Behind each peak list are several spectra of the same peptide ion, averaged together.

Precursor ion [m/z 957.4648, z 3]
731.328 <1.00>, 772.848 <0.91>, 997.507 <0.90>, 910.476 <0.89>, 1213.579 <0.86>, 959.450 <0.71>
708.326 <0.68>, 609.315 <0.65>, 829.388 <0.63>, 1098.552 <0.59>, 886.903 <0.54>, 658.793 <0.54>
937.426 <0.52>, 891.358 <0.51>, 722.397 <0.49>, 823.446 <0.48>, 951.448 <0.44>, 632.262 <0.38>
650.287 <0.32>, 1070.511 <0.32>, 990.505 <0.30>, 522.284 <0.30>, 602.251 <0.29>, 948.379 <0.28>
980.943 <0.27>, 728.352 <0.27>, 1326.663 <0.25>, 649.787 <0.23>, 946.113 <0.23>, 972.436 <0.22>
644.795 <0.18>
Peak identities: y4 = 522.284 | b11++ = 602.251 | y5 = 609.315 | b5 = 632.262 | b12-H2O++ = 649.787 | b12-H2O++ M+1 = 650.287 | b12++ = 658.793 | b13++ = 708.326 | y6 = 722.397 | y13++ = 728.352 | b6 = 731.328 | b14++ = 772.848 | y7 = 823.446 | b15++ = 829.388 | b16++ = 886.903 | b7 = 891.358 | y8 = 910.476 | b17++ = 937.426 | b8 = 948.379 | prec-H2O+++ = 951.448 | b18++ = 980.943 | y19++ = 990.505 | y9 = 997.507 | y20++ = 1070.511 | y10 = 1098.552 | y11 = 1213.579 | y12 = 1326.663
Matches:
1) DKDC[Carbamidomethyl]LVC[Carbamidomethyl]GPGTLVELDTSSTLSDFIK (very strong)
Modified residues: carbamidomethylation on C4 and carbamidomethylation on C7
Monoisotopic mass: 2869.3725 Da
Backbone bonds with an ion: 16 of 25

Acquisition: Species: Zea mays. Fragmented by CID.